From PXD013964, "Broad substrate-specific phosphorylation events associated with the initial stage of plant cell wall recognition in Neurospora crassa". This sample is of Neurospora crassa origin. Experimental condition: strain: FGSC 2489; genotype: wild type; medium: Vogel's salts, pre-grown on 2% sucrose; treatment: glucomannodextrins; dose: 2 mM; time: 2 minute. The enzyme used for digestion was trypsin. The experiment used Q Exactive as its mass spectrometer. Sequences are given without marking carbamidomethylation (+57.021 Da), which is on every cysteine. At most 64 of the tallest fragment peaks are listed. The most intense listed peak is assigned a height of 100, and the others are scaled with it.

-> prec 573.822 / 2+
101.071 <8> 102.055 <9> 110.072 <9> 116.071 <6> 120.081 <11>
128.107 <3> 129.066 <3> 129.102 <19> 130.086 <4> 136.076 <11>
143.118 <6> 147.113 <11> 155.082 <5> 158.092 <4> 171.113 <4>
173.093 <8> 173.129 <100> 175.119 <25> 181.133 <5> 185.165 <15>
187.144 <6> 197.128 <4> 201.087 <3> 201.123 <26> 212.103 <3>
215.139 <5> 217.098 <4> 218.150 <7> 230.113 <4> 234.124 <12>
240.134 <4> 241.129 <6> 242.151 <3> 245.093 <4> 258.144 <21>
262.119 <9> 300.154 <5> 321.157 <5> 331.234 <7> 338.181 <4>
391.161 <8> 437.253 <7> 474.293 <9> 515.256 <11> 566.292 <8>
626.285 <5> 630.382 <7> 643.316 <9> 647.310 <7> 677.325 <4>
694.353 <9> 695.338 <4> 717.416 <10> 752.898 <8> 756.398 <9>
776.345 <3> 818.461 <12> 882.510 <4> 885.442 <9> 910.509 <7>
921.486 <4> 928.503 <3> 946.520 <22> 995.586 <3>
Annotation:
y1 147.113
y2 218.150
y3 331.234
y4 474.293
y6 630.382
y7 717.416
y8 818.461
y10 946.520
b2 201.123
b3 258.144
y1-H2O 129.102
y1-NH3 130.086
y10-H2O 928.503
b3-H2O 240.134
a2 173.129
int. GA-CO 101.071
int. GA 129.066
int. LG-CO 143.118
int. AT-H2O 155.082
int. LG 171.113
int. AT 173.093
int. GAT-H2O 212.103
int. GAT 230.113
int. LGA 242.151
int. GVE[Methyl] 300.154
What it could be:
1) SLGATSGVE[Methyl]LAK | fairly confident, 90%
Mods: methylation on E9
Chemical formula: C49H87N13O18
Calculated monoisotopic mass: 1145.6292 Da
Explained intensity: 53%
Taxon: Neurospora crassa
Neutral mass: 1145.629 Da